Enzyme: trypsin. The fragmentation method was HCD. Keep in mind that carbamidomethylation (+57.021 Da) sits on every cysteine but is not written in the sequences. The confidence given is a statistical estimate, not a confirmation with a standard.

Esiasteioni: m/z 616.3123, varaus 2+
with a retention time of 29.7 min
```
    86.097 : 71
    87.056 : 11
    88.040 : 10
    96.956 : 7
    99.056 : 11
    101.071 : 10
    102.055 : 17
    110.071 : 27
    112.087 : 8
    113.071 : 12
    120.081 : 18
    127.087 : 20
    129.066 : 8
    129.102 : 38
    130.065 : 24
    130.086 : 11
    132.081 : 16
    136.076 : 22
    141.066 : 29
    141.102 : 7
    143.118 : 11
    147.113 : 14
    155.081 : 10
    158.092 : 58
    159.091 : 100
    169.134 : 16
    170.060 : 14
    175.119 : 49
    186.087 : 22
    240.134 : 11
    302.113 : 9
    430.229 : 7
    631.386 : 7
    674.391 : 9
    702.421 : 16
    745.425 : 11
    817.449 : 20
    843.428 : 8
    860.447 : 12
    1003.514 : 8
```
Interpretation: NAWDASQK[Carbamyl]IR
Match confidence: 70%
Other contenders: [Carbamyl]-NAWDASQKIR - 5%
These differ only in where the modification sits.
Marked peaks (top candidate): 86.097 -> L/I immonium, 87.056 -> a1+, 88.040 -> D immonium, 101.071 -> Q immonium, 112.087 -> R-NH3 immonium, 158.092 -> a2+, 159.091 -> W immonium, 175.119 -> y1+, 186.087 -> b2+, 302.113 -> internal WD, 674.391 -> y5+, 745.425 -> y6+, 843.428 -> y7-NH3+, 860.447 -> y7+